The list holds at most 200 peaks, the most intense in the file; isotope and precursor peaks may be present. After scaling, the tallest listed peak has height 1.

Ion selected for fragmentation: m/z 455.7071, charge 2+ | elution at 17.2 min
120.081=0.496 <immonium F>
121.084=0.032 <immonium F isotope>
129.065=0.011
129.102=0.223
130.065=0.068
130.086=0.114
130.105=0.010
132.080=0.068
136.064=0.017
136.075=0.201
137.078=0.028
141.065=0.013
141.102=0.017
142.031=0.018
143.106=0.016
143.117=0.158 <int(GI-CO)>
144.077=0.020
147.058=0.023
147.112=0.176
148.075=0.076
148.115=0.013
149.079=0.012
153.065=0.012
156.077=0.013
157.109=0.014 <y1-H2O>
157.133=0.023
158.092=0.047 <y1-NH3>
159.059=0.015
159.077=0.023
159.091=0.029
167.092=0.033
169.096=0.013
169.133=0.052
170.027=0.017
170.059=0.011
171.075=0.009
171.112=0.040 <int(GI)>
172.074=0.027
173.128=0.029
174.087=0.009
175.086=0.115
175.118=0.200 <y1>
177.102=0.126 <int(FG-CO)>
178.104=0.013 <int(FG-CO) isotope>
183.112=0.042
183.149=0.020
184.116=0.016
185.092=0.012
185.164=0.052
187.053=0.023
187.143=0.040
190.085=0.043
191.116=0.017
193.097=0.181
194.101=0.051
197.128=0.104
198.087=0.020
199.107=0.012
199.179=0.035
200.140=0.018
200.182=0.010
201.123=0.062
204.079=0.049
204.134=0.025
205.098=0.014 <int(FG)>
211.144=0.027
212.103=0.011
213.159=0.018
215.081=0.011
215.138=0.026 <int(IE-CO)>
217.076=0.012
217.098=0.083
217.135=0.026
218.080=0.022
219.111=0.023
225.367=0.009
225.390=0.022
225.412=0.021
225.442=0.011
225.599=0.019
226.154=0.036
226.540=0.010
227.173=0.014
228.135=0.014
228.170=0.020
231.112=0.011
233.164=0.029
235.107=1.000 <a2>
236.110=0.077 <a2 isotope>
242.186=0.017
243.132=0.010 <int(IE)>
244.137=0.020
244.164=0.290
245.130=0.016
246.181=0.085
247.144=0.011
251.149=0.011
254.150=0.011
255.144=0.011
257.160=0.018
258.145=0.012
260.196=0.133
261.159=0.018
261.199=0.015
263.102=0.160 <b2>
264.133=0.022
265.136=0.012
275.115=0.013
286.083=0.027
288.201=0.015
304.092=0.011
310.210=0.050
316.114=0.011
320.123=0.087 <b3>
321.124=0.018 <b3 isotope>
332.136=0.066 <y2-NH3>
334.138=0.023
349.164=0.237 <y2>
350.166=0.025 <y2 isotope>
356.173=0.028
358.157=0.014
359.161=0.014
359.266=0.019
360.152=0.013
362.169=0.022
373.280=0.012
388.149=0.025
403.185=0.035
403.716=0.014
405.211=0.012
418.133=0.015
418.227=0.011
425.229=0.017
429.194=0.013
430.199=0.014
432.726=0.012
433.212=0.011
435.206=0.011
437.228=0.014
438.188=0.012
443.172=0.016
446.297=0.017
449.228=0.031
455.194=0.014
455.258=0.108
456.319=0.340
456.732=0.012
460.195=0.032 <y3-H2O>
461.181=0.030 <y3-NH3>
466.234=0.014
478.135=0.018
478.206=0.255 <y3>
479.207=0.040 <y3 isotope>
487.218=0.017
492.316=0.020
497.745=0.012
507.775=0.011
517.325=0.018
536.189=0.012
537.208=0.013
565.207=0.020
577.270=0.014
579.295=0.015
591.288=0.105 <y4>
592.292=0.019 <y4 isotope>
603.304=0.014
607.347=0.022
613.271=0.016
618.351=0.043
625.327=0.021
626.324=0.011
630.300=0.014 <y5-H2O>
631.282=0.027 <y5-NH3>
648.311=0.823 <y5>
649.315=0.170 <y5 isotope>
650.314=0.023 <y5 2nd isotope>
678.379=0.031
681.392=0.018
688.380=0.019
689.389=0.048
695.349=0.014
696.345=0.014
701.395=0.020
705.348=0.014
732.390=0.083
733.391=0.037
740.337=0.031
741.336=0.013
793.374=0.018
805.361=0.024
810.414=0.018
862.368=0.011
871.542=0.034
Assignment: DFGIEC[Propionamide]R (confidence 0.90)
Cleavages seen: 5 of 6 | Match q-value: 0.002 | Species: Arabidopsis thaliana

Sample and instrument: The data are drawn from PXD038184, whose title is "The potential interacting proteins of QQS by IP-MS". The biological material was derived from Arabidopsis thaliana. The sample: material: anthers; time: flower stage 12-15; extract: immunoprecipitate. Digest: trypsin. The spectra come from LTQ, and fragmentation was by HCD.